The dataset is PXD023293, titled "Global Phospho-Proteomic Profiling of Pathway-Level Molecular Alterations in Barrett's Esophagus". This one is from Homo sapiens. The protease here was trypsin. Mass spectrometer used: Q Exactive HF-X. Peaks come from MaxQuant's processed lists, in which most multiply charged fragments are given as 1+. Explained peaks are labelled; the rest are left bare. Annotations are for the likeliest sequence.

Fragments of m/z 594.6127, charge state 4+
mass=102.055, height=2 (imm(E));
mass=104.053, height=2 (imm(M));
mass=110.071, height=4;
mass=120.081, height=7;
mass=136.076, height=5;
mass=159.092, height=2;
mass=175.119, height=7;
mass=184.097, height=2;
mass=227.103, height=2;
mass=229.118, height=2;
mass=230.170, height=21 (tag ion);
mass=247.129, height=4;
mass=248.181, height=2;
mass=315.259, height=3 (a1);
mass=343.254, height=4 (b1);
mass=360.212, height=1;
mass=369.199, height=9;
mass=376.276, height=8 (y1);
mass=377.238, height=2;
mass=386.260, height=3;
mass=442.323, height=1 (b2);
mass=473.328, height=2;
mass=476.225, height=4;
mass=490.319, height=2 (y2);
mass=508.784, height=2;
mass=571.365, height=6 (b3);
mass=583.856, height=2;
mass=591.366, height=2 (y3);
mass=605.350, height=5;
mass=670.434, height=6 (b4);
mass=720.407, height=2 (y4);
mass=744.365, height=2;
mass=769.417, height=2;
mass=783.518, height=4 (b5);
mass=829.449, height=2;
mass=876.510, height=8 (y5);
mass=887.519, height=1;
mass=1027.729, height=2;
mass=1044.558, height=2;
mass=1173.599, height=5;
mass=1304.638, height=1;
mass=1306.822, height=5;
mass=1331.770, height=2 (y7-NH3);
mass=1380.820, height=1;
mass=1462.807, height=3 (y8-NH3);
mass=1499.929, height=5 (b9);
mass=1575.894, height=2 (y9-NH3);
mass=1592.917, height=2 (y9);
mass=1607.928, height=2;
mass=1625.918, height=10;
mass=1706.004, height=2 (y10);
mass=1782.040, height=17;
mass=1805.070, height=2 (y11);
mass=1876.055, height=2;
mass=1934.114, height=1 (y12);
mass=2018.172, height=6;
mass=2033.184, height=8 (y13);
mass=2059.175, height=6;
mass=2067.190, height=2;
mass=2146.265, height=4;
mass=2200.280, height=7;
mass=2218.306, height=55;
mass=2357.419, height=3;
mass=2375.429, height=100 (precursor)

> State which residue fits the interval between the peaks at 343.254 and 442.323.
Here the gap is 99.069, a match for valine (V) with its residue mass of 99.068.

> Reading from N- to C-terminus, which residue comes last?
Residue: lysine (K).

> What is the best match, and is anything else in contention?
[TMT6plex]-IVEVLLMK[TMT6plex]DRETNK[TMT6plex] - very high, 99%

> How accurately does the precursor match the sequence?
Computed m/z 594.6129, giving -0.4 ppm error.

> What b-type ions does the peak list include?
b1, b2, b3, b4, b5 and b9.